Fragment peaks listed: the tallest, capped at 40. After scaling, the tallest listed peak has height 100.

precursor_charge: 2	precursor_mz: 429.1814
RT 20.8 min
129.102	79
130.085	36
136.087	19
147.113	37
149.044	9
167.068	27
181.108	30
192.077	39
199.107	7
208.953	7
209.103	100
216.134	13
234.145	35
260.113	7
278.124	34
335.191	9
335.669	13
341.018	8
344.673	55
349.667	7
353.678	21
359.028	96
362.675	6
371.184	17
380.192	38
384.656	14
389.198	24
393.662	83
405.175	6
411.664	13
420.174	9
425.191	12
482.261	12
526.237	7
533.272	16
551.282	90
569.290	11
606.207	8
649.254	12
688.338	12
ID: AHS[Phospho]FTSK
Confidence in the match: 99%
Modifications: phosphorylation on S3
Chemical formula: C34H53N10O14P
Monoisotopic mass: 856.3480 Da
Mass error: +0.2 ppm
Protein: SH3 domain-binding protein 2 (SH3BP2, P78314)
Peak labels: 209.103 [b2] | 551.282 [y5-H3PO4] | 393.662 [y6^2] | 129.102 [y1-H2O] | 344.673 [y6-H3PO4^2] | 380.192 [precursor-H3PO4^2] | 147.113 [y1] | 130.085 [y1-NH3] | 234.145 [y2] | 278.124 [b3-H3PO4] | 181.108 [a2] | 384.656 [y6-H2O^2] | 216.134 [y2-H2O] | 482.261 [y4] | 425.191 [b4-H3PO4] | 688.338 [y6-H3PO4] | 649.254 [y5] | 335.191 [y3] | 420.174 [precursor-H2O^2] | 606.207 [b5-H2O] | 526.237 [b5-H3PO4]

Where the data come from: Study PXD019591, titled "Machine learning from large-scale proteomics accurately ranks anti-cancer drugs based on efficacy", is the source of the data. Taxonomy: Homo sapiens. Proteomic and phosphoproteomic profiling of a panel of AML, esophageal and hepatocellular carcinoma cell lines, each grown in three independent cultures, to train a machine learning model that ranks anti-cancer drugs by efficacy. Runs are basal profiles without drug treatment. Conditions of this sample: material: cancer cell line. Proteolysis was carried out with trypsin. The peptides were measured on Q Exactive Plus.